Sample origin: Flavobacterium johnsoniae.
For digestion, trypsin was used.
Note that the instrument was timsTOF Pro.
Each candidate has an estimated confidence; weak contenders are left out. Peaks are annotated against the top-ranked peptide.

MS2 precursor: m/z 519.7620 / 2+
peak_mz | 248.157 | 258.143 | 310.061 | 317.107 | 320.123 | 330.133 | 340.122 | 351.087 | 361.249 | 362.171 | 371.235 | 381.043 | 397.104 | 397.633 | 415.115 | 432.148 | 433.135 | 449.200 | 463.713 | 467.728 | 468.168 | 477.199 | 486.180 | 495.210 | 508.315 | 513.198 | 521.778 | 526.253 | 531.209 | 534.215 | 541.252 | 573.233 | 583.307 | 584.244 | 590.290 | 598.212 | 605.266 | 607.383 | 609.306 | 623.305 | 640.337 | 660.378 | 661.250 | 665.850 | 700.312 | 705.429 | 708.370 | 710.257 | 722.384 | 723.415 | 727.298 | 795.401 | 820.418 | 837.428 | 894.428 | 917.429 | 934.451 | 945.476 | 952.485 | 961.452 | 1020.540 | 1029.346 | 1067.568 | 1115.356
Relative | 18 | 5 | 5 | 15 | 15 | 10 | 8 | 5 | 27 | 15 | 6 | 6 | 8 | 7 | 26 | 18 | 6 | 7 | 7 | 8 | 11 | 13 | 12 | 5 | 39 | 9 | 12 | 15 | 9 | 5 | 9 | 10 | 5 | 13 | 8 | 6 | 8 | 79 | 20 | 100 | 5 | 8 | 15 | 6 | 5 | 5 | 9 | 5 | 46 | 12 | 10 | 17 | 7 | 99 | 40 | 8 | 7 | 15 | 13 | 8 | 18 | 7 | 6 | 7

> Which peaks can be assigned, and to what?
248.157 (y2), 361.249 (y3), 508.315 (y4), 607.383 (y5), 837.428 (y7), 317.107 (b3), 531.209 (b5), 820.418 (y7-17), 934.451 (y8-17), 467.728 (y8-17(2+)), 415.115 (b4-17), 513.198 (b5-18), 661.250 (b6-17), 330.133 (int DDV), 362.171 (int DVF), 477.199 (int DDVF)

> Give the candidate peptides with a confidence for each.
SNDDVFITK
Estimated probability: 0.99
Alternatives: nothing close

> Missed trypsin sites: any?
No.